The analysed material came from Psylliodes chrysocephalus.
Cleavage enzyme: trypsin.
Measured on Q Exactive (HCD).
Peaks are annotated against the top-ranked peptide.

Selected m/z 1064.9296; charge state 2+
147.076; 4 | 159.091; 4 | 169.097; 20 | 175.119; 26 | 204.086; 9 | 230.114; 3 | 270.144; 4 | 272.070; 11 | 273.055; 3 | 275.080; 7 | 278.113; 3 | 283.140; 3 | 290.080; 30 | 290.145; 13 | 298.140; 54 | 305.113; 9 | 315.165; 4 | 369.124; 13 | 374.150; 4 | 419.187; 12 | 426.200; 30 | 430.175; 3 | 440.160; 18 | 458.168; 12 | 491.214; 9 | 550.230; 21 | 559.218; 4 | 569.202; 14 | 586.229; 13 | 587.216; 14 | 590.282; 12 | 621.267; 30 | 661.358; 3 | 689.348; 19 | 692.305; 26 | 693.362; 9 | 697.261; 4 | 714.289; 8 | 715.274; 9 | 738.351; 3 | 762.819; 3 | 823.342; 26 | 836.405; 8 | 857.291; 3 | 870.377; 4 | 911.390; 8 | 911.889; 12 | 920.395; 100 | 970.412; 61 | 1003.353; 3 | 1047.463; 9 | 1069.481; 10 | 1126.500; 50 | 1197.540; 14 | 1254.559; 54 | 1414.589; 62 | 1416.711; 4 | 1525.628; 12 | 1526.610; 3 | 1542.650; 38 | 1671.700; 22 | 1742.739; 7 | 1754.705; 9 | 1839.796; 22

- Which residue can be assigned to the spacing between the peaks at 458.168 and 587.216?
  Observed difference: 129.048. Matching residue: glutamate (E). Residue mass: 129.043.

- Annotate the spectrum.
  175.12 is y1 +R | 290.15 is y2 +D | 419.19 is y3 +E | 550.23 is y4 +M | 621.27 is y5 +A | 692.31 is y6 +A | 823.34 is y7 +M | 970.41 is y8 +F | 1069.48 is y9 +V | 1126.50 is y10 +G | 1197.54 is y11 +A | 1254.56 is y12 +G | 1414.59 is y13 +C[+57.0215] | 1542.65 is y14 +Q | 1671.70 is y15 +E | 1742.74 is y16 +A | 1839.80 is y17 +P | 920.40 is y17 2+ | 290.08 is b2 +EC[+57.0215] | 458.17 is b4 +PA | 587.22 is b5 +E | 715.27 is b6 +Q | 1003.35 is b9 +C[+57.0215]GA | 1525.63 is y14-NH3 | 762.82 is y14-H2O 2+ | 911.39 is y17-H2O 2+ | 911.89 is y17-NH3 2+ | 272.07 is b2-H2O | 369.12 is b3-H2O | 440.16 is b4-H2O | 569.20 is b5-H2O | 697.26 is b6-H2O | 857.29 is b7-H2O | 430.18 is a4 | 559.22 is a5 | 169.10 is internal PA | 298.14 is internal PAE | 426.20 is internal PAEQ | 586.23 is internal PAEQC[+57.0215]

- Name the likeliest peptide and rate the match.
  {"EC[+57.0215]PAEQC[+57.0215]GAGVFMAAMEDR": "99%"}

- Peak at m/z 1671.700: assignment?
  What appears at m/z 1671.700 is y15, namely the last 15 residues (EQCGAGVFMAAMEDR), charge 1+.

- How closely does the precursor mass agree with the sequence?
  The error is -1.7 ppm, given a calculated m/z of 1064.9314.

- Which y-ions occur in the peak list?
  y1, y2, y3, y4, y5, y6, y7, y8, y9, y10, y11, y12, y13, y14, y15, y16 and y17.

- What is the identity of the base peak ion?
  The signal at m/z 920.395 is annotated y17 2+: the last 17 residues (PAEQCGAGVFMAAMEDR), charge 2+.